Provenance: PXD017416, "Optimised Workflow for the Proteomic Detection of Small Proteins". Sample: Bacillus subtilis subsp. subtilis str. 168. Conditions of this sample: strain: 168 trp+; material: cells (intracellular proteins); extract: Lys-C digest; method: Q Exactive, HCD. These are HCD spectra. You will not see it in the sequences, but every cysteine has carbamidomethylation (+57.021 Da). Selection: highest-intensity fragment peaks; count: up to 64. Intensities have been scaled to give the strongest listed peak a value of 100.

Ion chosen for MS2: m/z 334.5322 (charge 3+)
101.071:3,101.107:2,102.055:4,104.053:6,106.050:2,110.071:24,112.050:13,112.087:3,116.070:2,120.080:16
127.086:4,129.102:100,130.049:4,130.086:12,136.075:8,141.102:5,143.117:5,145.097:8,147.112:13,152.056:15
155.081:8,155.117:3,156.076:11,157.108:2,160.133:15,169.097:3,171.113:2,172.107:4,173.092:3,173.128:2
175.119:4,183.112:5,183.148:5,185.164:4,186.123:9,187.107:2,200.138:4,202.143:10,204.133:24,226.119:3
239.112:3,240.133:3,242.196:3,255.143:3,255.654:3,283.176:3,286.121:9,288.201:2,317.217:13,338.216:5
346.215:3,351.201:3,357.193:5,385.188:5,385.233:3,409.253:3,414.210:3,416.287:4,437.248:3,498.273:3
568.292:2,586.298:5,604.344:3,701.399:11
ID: TAKPGMVIGK (confident)
Chemical formula: C44H80N12O12S | Theoretical neutral mass: 1000.5739 Da | Share of listed intensity explained: 53% | Backbone bonds with an ion: 7 of 9 | Source protein: Small ribosomal subunit protein uS3 (rpsC, P21465) | Location: 69-78 | Precursor neutral mass: 1000.575 Da | Order not shown by the fragments: T1-A2, G5-M6
Peaks accounted for:
101.071:3 (none),101.107:2 (imm. K),102.055:4 (none),104.053:6 (imm. M),106.050:2 (none),110.071:24 (none),112.050:13 (none),112.087:3 (none),116.070:2 (none),120.080:16 (none)
127.086:4 (none),129.102:100 (y1-H2O),130.049:4 (none),130.086:12 (y1-NH3),136.075:8 (none),141.102:5 (none),143.117:5 (none),145.097:8 (a2),147.112:13 (y1),152.056:15 (none)
155.081:8 (b2-H2O),155.117:3 (none),156.076:11 (none),157.108:2 (none),160.133:15 (none),169.097:3 (none),171.113:2 (none),172.107:4 (none),173.092:3 (b2),173.128:2 (none)
175.119:4 (none),183.112:5 (none),183.148:5 (none),185.164:4 (none),186.123:9 (y2-H2O),187.107:2 (y2-NH3),200.138:4 (none),202.143:10 (none),204.133:24 (y2),226.119:3 (none)
239.112:3 (none),240.133:3 (none),242.196:3 (none),255.143:3 (none),255.654:3 (none),283.176:3 (b3-H2O),286.121:9 (internal PGM),288.201:2 (none),317.217:13 (y3),338.216:5 (none)
346.215:3 (none),351.201:3 (y7^2+),357.193:5 (none),385.188:5 (internal PGMV),385.233:3 (none),409.253:3 (none),414.210:3 (none),416.287:4 (y4),437.248:3 (b5-H2O),498.273:3 (internal PGMVI)
568.292:2 (b6-H2O),586.298:5 (b6),604.344:3 (y6),701.399:11 (y7)